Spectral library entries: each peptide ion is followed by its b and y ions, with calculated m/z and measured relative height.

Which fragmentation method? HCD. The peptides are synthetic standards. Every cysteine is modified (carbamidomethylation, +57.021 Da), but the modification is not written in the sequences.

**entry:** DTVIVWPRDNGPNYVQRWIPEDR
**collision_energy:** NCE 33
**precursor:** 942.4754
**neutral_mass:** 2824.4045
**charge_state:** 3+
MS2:
(175.119, 100%) y(1)
(217.082, 17%) b(2)
(290.146, 80%) y(2)
(316.150, 43%) b(3)
(429.234, 30%) b(4)
(516.241, 27%) y(4)
(528.303, 10%) b(5)
(629.325, 7%) y(5)
(815.405, 17%) y(6)
(872.432, 33%) y(14)^2
(929.945, 3%) y(15)^2
(1006.011, 7%) b(17)^2
(1082.563, 17%) b(9)
(1099.564, 3%) y(8)
(1155.593, 7%) b(19)^2
(1255.638, 7%) y(20)^2
(1268.640, 10%) b(21)^2
(1326.154, 10%) b(22)^2

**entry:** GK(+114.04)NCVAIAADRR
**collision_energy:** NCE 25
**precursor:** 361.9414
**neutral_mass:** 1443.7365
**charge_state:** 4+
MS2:
(166.114, 10%) y(2)^2
(175.119, 6%) y(1)
(259.146, 1%) y(4)^2
(287.624, 1%) b(4)^2
(294.664, 14%) y(5)^2
(300.167, 7%) b(2)
(331.220, 9%) y(2)
(344.519, 1%) y(9)^3
(351.206, 24%) y(6)^2
(386.725, 100%) y(7)^2
(414.210, 5%) b(3)
(429.219, 3%) b(7)^2
(436.259, 22%) y(8)^2
(500.256, 3%) b(9)^2
(516.274, 8%) y(9)^2
(517.284, 1%) y(4)
(573.296, 10%) y(10)^2
(574.240, 9%) b(4)
(588.321, 4%) y(5)
(673.309, 1%) b(5)

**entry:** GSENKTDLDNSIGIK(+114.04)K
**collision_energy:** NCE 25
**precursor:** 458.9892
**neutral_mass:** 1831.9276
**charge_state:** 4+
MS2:
(145.061, 9%) b(2)
(147.113, 2%) y(1)
(251.671, 4%) y(3)^2
(280.182, 4%) y(4)^2
(336.724, 3%) y(5)^2
(366.662, 2%) b(7)^2
(380.240, 1%) y(6)^2
(389.251, 15%) y(2)
(437.261, 1%) y(7)^2
(480.717, 3%) b(9)^2
(494.775, 2%) y(8)^2
(502.335, 17%) y(3)
(516.241, 1%) b(5)
(537.739, 8%) b(10)^2
(551.317, 1%) y(9)^2
(559.356, 100%) y(4)
(563.632, 1%) y(14)^3
(581.255, 19%) b(11)^2
(617.289, 1%) b(6)
(672.440, 9%) y(5)
(732.316, 7%) b(7)
(759.472, 4%) y(6)
(845.400, 3%) b(8)
(873.515, 1%) y(7)
(960.427, 7%) b(9)
(1074.470, 2%) b(10)
(1161.502, 1%) b(11)

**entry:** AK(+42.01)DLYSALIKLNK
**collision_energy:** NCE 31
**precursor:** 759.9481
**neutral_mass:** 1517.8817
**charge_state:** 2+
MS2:
(147.113, 8%) y(1)
(242.150, 57%) b(2)
(261.156, 17%) y(2)
(357.177, 100%) b(3)
(374.240, 20%) y(3)
(470.261, 18%) b(4)
(502.335, 37%) y(4)
(525.321, 1%) y(9)^2
(581.863, 2%) y(10)^2
(615.419, 16%) y(5)
(633.324, 5%) b(5)
(639.377, 6%) y(11)^2
(720.356, 1%) b(6)
(724.430, 11%) y(12)^2
(728.503, 12%) y(6)
(791.393, 4%) b(7)
(799.540, 15%) y(7)
(886.572, 55%) y(8)
(904.477, 8%) b(8)
(1049.635, 59%) y(9)
(1162.719, 20%) y(10)
(1258.741, 4%) b(11)
(1277.746, 52%) y(11)
(1372.783, 2%) b(12)

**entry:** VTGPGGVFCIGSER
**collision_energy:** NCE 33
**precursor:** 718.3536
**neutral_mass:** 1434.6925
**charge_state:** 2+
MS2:
(175.119, 11%) y(1)
(201.123, 10%) b(2)
(258.145, 1%) b(3)
(304.162, 4%) y(2)
(391.194, 6%) y(3)
(412.219, 1%) b(5)
(434.703, 2%) y(7)^2
(448.215, 36%) y(4)
(469.241, 8%) b(6)
(561.299, 17%) y(5)
(568.309, 3%) b(7)
(589.785, 79%) y(11)^2
(618.296, 46%) y(12)^2
(668.819, 8%) y(13)^2
(721.330, 37%) y(6)
(868.398, 100%) y(7)
(967.467, 19%) y(8)
(1024.488, 24%) y(9)
(1081.510, 33%) y(10)
(1178.562, 12%) y(11)
(1235.584, 23%) y(12)
(1336.631, 3%) y(13)

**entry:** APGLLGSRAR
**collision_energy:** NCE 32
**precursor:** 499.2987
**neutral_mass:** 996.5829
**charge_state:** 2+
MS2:
(169.097, 11%) b(2)
(175.119, 19%) y(1)
(226.119, 18%) b(3)
(246.156, 5%) y(2)
(330.201, 4%) y(6)^2
(339.203, 13%) b(4)
(386.743, 6%) y(7)^2
(412.243, 2%) b(9)^2
(415.254, 15%) y(8)^2
(452.287, 5%) b(5)
(463.780, 100%) y(9)^2
(489.289, 2%) y(4)
(546.311, 21%) y(5)
(659.395, 20%) y(6)
(752.441, 5%) b(8)
(772.479, 4%) y(7)
(823.478, 6%) b(9)
(829.500, 15%) y(8)
(926.553, 2%) y(9)

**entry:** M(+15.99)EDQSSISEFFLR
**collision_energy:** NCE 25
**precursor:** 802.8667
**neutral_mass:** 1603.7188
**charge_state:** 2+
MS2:
(175.119, 19%) y(1)
(277.085, 48%) b(2)
(288.203, 24%) y(2)
(392.112, 46%) b(3)
(435.271, 25%) y(3)
(520.171, 37%) b(4)
(582.340, 17%) y(4)
(607.203, 22%) b(5)
(694.235, 12%) b(6)
(711.382, 14%) y(5)
(798.414, 100%) y(6)
(807.319, 13%) b(7)
(911.499, 57%) y(7)
(998.531, 50%) y(8)
(1085.563, 82%) y(9)
(1213.621, 29%) y(10)
(1328.648, 43%) y(11)